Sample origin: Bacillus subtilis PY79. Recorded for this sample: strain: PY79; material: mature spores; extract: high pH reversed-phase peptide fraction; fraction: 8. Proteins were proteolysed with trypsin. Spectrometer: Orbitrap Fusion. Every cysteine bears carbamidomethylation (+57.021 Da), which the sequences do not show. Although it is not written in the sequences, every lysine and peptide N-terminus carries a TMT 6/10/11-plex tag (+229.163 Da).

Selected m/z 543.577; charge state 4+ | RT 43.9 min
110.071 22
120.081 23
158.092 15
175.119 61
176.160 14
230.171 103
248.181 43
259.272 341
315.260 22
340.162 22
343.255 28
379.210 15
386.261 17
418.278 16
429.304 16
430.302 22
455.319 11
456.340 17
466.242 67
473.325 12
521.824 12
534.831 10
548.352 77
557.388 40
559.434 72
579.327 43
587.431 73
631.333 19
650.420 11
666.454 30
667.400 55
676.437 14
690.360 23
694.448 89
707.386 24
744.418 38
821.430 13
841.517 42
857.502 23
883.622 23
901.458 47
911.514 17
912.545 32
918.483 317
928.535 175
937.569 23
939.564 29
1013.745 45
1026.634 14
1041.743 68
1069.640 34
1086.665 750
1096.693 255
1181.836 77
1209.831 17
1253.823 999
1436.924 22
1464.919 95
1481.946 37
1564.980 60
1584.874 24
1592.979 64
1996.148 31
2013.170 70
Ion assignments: 120.081 (immonium F), 158.092 (y1-NH3), 175.119 (y1), 230.171 (intact tag), 340.162 (int. PNQ), 379.210 (y3), 455.319 (int. PK), 466.242 (y4), 559.434 (a1), 579.327 (y5), 587.431 (b1), 667.400 (int. PKPD), 690.360 (y6-NH3), 707.386 (y6), 744.418 (y11^2+), 821.430 (y7), 901.458 (y8-NH3), 918.483 (y8), 1013.745 (a3), 1041.743 (b3), 1253.823 (b5), 1436.924 (a7), 1464.919 (b7), 1564.980 (a8), 1584.874 (y12), 1592.979 (b8)
Best match: KPKPDPNQLSFGR, 99%
Theoretical neutral mass: 2170.2831 Da
Intensity explained: 49%
Cleavages seen: 10 of 12
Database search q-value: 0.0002
Protein match: Branched-chain-amino-acid aminotransferase 2 (ilvK, P39576)
Protein's organism: Bacillus subtilis
Probable co-eluting peptide: LLTHFAR (2+, m/z 543.83): 456.340 (b2), 557.388 (b3), 631.333 (y5), 694.448 (b4), 841.517 (b5)